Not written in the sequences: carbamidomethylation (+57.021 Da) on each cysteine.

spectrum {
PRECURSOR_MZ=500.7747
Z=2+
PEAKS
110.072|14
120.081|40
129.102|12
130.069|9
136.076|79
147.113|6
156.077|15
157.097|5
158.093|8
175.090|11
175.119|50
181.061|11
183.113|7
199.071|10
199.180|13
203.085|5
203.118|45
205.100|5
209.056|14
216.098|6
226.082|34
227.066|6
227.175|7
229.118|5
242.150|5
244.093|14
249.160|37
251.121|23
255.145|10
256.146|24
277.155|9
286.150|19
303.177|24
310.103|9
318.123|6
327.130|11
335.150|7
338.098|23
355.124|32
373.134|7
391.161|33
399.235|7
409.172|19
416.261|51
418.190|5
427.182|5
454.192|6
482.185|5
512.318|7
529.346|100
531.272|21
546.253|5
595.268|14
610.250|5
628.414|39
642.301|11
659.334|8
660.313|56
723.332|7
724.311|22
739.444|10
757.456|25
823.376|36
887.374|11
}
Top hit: ENEVLLQR [high, 99%]
PTMs: none
Formula: C42H73N13O15
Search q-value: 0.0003
Measured neutral mass: 999.535 Da
Residues whose order the peaks leave open: E1-N2
Peak assignments:
529.346,y4
416.261,y3
175.119,y1
628.414,y5
226.082,b2-H2O
355.124,b3-H2O
757.456,y6
303.177,y2
286.150,y2-NH3
244.093,b2
739.444,y6-H2O
158.093,y1-NH3
373.134,b3
399.235,y3-NH3
512.318,y4-NH3
216.098,a2
227.066,b2-NH3
454.192,b4-H2O

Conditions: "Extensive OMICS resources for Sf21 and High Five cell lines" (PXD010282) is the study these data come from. Organisms in this study: Spodoptera frugiperda and Trichoplusia ni. Sample details: strain: Sf21; material: cells; extract: tryptic peptides, high pH reversed-phase prefractionated; method: MaxQuant Andromeda peak list, HCD FTMS. Proteolytic enzyme: trypsin. Where isotope peaks gave a fragment's charge, it was converted to its singly charged m/z.